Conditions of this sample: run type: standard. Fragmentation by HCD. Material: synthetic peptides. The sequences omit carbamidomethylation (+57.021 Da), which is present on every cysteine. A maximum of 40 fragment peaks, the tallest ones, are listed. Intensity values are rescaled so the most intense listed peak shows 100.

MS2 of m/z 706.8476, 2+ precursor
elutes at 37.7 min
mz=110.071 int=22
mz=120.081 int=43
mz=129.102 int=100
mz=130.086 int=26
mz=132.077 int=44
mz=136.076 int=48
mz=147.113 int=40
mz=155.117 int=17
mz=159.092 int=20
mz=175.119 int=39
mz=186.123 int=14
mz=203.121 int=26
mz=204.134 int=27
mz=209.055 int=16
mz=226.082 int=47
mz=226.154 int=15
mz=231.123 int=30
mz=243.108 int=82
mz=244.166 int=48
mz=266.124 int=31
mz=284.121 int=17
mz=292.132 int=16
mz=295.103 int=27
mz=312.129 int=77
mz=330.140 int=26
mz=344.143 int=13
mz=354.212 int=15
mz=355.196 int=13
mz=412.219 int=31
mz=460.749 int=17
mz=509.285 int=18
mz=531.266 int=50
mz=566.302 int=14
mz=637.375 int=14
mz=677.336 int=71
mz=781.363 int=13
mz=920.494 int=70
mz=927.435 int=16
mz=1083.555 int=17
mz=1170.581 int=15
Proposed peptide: NQSYPGEKHQPK
Posterior probability: 0.99
PTMs: none
Elemental formula: C61H93N19O20
Error: -2.7 ppm
Bonds covered: 8 of 11
Order taken from the database: N1-Q2, G6-E7, H9-Q10
Ion assignments: y1-H2O 129.102, b2 243.108, b3-H2O 312.129, int. PGEKHQ 677.336, y8 920.494, Imm-Y 136.076, y2 244.166, b2-NH3 226.082, y1 147.113, int. HQ 266.124, y7^2 412.219, y1-NH3 130.086, b3 330.140, Imm-H 110.071, y4 509.285, int. PGE 284.121, y8^2 460.749, y9 1083.555, y10 1170.581, y2-H2O 226.154, y3-H2O 354.212, y5 637.375, y3-NH3 355.196